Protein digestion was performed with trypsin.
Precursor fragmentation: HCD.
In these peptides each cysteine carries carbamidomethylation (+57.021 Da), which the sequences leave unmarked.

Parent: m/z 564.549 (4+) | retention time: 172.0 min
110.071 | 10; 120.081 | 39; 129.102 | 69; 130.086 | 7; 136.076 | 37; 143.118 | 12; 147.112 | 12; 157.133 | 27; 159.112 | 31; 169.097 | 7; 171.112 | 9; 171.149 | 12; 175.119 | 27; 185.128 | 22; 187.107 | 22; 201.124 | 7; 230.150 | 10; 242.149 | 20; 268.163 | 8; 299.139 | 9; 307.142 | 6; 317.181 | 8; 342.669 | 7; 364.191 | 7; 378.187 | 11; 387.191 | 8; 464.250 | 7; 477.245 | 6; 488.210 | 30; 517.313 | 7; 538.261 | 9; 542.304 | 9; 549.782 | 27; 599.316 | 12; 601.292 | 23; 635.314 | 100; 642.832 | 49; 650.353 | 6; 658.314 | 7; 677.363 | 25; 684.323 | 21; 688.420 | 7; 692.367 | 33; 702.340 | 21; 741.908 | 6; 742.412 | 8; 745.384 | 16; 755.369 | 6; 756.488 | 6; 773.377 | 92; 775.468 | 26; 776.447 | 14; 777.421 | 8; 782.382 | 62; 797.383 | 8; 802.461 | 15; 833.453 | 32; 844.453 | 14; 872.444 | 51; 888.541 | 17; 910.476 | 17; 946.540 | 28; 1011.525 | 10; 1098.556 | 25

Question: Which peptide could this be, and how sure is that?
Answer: SREDLTAVVSVSTKFPAYER [99%]

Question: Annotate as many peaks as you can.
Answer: immonium F = 120.081, immonium Y = 136.076, internal AV-CO = 143.118, internal VS-CO = 159.112, internal PA = 169.097, internal AV = 171.112, y1 = 175.119, internal VS = 187.107, internal TK = 230.150, internal STK = 317.181, b6-H2O++ = 342.669, b7-H2O++ = 378.187, b7++ = 387.191, internal STKF = 464.250, b4 = 488.210, y4 = 538.261, y9++ = 549.782, y10++ = 599.316, b5 = 601.292, y5 = 635.314, y11++ = 642.832, b6-H2O = 684.323, y12++ = 692.367, b6 = 702.340, a7 = 745.384, b7-H2O = 755.369, b7 = 773.377, y14++ = 777.421, y6 = 782.382, a8 = 844.453, b8 = 872.444, y7 = 910.476, y8 = 1011.525, y9 = 1098.556

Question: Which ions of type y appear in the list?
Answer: y1, y4, y5, y6, y7, y8, y9, y10, y11, y12 and y14.